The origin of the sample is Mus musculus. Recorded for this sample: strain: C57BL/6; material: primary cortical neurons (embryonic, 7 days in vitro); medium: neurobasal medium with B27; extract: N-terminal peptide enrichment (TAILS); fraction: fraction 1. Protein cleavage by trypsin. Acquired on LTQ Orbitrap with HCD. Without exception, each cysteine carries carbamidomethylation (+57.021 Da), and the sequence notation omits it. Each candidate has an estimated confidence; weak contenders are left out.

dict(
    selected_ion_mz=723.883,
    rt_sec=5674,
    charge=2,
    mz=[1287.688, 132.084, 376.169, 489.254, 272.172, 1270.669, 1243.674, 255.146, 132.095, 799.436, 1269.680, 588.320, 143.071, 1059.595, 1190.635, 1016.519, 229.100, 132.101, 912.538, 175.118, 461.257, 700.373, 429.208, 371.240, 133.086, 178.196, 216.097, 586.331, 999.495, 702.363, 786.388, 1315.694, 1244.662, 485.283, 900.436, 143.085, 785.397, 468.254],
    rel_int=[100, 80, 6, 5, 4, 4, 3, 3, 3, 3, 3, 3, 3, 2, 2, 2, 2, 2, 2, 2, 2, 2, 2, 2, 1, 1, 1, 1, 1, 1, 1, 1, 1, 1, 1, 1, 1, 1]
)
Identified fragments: 175.118 [y1], 272.172 [y2], 371.240 [y3], 485.283 [y4], 586.331 [y5], 700.373 [y6], 799.436 [y7], 1059.595 [y9], 1190.635 [y10], 1287.688 [y11], 255.146 [y2-17], 468.254 [y4-17], 1269.680 [y11-18], 1270.669 [y11-17], 132.084 [a1], 216.097 [internal-NT], 229.100 [internal-PM], 376.169 [internal-PMF], 429.208 [internal-VNTN], 489.254 [internal-PMFI], 588.320 [internal-PMFIV], 702.363 [internal-PMFIVN], 133.086 [a1 iso1]
Top candidate: (me2)-MPMFIVNTNVPR
Certainty: 0.90
PTMs: dimethylation on the N-terminus
Cleavages seen: 10 of 11
Measured neutral mass: 1445.751 Da